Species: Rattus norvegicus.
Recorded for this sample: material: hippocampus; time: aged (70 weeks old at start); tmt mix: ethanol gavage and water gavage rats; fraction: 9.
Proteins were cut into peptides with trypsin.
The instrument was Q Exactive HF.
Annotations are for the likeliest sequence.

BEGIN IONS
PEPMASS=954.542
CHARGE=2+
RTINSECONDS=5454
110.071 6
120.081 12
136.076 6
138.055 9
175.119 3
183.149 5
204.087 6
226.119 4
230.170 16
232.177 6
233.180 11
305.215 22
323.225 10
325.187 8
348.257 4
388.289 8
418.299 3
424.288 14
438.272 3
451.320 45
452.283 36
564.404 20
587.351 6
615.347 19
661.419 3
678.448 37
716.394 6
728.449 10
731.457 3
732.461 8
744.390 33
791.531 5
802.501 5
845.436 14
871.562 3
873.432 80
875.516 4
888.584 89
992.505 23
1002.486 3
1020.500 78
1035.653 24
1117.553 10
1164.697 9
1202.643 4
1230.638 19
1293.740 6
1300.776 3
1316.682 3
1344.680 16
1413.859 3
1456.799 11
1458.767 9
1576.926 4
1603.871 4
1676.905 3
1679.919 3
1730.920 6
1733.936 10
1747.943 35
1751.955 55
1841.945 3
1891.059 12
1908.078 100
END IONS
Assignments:
  451.320 y1
  564.404 y2
  678.448 y3
  791.531 y4
  888.584 y5
  1035.653 y6
  1164.697 y7
  1293.740 y8
  1456.799 y9
  452.283 b1
  615.347 b2
  744.390 b3
  873.432 b4
  1020.500 b5
  1117.553 b6
  1230.638 b7
  1344.680 b8
  661.419 y3-NH3
  871.562 y5-NH3
  1002.486 b5-H2O
  424.288 a1
  587.351 a2
  716.394 a3
  845.436 a4
  992.505 a5
  1202.643 a7
  1316.682 a8
  1908.078 precursor
  325.187 PIN internal
  438.272 PINL internal
  120.081 immonium F
  136.076 immonium Y
  305.215 intact tag
Candidate: [TMTpro]-FYEEFPINLK[TMTpro] (almost certain)
Modifications: a TMTpro tag on the N-terminus and a TMTpro tag on K10
Formula: C80[13C]14H140N14[15N]4O23
Bond coverage: 9 of 9
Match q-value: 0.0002
From protein: N-acetylgalactosamine-6-sulfatase (Galns, Q32KJ6)
Residues: 191-200
Protein's organism: Rattus norvegicus
Observed mass: 1907.069 Da
Residues whose order the peaks leave open: none